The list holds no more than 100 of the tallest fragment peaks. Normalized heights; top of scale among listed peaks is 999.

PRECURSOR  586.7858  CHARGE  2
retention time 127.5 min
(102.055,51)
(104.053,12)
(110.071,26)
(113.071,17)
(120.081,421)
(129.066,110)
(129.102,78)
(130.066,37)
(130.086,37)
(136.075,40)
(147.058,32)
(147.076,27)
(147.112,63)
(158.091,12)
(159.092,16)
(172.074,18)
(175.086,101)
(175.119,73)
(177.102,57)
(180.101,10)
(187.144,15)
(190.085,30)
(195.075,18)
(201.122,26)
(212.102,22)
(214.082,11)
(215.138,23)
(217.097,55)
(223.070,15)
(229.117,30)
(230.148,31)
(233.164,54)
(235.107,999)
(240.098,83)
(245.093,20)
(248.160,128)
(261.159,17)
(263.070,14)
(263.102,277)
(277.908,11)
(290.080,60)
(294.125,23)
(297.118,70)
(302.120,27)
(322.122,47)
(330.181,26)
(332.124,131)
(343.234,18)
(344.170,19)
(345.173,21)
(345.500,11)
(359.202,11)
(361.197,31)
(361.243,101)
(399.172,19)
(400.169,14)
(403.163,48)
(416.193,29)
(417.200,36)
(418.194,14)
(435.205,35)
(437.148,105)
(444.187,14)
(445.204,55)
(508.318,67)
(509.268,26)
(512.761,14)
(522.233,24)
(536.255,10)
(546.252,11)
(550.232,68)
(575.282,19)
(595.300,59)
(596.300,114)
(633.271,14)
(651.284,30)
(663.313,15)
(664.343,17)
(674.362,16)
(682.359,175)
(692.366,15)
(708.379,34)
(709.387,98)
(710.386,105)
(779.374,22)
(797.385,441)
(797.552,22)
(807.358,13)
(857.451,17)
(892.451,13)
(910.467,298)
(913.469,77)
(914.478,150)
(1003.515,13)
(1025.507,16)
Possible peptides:
  DFIDC[Propionamide]FLTK	0.75
Neutral mass: 1171.557 Da
What each peak is: 147.112 y(1), 248.160 y(2), 361.243 y(3), 682.359 y(5), 797.385 y(6), 910.467 y(7), 263.102 b(2), 129.102 y(1)-H2O, 130.086 y(1)-NH3, 230.148 y(2)-H2O, 343.234 y(3)-H2O, 664.343 y(5)-H2O, 779.374 y(6)-H2O, 892.451 y(7)-H2O, 245.093 b(2)-H2O, 235.107 a(2), 187.144 int. LT-CO, 201.122 int. ID-CO, 215.138 int. LT, 229.117 int. ID, 233.164 int. FI-CO, 261.159 int. FI, 290.080 int. DC[Propionamide], 294.125 int. C[Propionamide]F-CO, 322.122 int. C[Propionamide]F, 403.163 int. IDC[Propionamide], 435.205 int. C[Propionamide]FL, 437.148 int. DC[Propionamide]F, 536.255 int. C[Propionamide]FLT, 550.232 int. FIDC[Propionamide], 120.081 imm F

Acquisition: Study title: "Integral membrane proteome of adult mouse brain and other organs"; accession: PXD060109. The specimen is from Mus musculus. Sample details: genotype: wild type; material: lung; extract: integral membrane fraction (carbonate-extracted); time: adult. Digestion of the proteins employed trypsin.